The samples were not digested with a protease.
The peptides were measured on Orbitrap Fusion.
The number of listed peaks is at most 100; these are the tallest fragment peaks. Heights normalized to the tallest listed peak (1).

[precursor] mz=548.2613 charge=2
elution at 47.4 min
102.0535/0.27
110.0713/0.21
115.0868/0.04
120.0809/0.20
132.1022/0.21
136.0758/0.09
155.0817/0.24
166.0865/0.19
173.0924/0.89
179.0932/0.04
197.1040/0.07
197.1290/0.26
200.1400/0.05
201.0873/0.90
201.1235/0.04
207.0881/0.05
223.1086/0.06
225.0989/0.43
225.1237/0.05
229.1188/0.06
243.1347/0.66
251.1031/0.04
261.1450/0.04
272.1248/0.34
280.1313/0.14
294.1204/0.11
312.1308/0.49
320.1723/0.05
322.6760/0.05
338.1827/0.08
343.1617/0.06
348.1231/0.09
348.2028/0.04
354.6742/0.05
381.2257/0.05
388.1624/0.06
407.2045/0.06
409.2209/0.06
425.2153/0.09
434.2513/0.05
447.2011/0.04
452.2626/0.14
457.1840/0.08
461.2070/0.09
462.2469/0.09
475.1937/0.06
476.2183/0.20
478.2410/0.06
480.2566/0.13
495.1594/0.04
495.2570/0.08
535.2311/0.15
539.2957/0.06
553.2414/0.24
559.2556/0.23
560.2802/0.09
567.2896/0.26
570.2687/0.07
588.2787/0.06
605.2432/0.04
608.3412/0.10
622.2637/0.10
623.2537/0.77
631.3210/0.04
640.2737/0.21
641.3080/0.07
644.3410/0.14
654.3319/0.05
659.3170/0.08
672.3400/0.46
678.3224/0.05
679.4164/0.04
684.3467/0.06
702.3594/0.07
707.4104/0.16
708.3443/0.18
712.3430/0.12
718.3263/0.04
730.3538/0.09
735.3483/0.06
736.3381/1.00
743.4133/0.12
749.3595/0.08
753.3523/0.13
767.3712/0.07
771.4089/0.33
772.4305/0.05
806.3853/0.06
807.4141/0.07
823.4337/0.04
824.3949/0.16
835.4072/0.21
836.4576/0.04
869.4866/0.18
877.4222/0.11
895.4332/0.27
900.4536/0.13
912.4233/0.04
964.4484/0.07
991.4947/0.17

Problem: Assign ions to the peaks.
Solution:
m/z 166.09: y1
m/z 553.24: y4
m/z 640.27: y5
m/z 753.35: y6
m/z 824.39: y7
m/z 895.43: y8
m/z 201.09: b2
m/z 272.12: b3
m/z 343.16: b4
m/z 767.37: b8
m/z 535.23: y4-H2O
m/z 622.26: y5-H2O
m/z 735.35: y6-H2O
m/z 806.39: y7-H2O
m/z 877.42: y8-H2O
m/z 749.36: b8-H2O
m/z 912.42: b9-H2O
m/z 173.09: a2
m/z 294.12: int SHS-H2O
m/z 312.13: int SHS
m/z 320.17: int LSH-H2O
m/z 338.18: int LSH
m/z 388.16: int HSY
m/z 409.22: int ALSH
m/z 425.22: int LSHS
m/z 475.19: int SHSY
m/z 110.07: imm. H
m/z 120.08: imm. F
m/z 136.08: imm. Y

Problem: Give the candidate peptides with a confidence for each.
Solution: AEAALSHSYF
Estimated confidence: 99%
Alternative assignments: none